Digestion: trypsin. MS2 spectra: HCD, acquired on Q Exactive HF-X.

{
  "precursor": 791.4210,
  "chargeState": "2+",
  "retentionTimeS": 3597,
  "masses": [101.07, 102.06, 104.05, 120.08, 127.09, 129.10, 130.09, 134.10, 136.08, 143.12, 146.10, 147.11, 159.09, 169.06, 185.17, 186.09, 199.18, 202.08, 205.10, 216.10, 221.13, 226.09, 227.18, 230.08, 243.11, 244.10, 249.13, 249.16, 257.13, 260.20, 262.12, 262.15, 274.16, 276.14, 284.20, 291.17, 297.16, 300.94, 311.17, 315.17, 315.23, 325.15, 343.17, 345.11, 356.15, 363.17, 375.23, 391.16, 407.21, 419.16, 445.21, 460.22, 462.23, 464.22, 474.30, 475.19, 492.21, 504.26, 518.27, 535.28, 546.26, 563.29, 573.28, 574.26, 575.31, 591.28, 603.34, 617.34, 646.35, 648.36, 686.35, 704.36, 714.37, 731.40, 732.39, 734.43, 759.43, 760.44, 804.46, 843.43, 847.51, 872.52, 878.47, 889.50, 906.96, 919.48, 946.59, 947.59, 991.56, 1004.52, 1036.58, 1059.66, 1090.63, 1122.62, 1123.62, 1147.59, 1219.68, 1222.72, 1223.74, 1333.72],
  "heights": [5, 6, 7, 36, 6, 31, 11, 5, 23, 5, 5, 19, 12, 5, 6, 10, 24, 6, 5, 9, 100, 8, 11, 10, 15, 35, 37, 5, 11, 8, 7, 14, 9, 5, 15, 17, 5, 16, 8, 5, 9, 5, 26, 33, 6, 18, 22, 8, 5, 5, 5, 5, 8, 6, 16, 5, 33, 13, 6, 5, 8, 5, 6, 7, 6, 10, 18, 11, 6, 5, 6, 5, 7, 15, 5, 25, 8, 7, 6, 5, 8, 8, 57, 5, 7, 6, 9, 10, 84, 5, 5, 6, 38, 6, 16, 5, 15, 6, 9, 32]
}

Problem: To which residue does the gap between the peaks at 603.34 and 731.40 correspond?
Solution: The match is glutamine (Q): gap 128.06, residue mass 128.06.

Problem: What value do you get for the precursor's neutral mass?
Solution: By the relation M = (m/z − 1.00728) × 2, M is 1580.827 Da.

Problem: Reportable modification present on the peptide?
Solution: None.

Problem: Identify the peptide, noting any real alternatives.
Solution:
* TFNEVLFQEVLDK [99%]

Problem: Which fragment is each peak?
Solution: a2 = 221.13; y8 = 991.56; y7 = 878.47; y9 = 1090.63; b2 = 249.13; immonium F = 120.08; internal NE = 244.10; b4 = 492.21; y11 = 1333.72; y1-H2O = 129.10; internal NEV = 343.17; y3 = 375.23; y1 = 147.11; b3 = 363.17; y5 = 603.34; y4 = 474.30; y6 = 731.40; y10 = 1219.68; y1-NH3 = 130.09; b5 = 591.28; internal NE-CO = 216.10; internal NE-H2O = 226.09; internal FNE = 391.16; b5-NH3 = 574.26; internal FN = 262.12; y6-NH3 = 714.37; internal LFQE = 518.27; b5-H2O = 573.28; a4 = 464.22; b6-H2O = 686.35; immonium E = 102.06; b4-NH3 = 475.19; internal FQ = 276.14; a5 = 563.29; immonium Q = 101.07; internal NEV-H2O = 325.15

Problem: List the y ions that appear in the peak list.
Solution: y1, y3, y4, y5, y6, y7, y8, y9, y10 and y11.

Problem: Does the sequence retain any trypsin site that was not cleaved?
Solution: Missed sites: 0.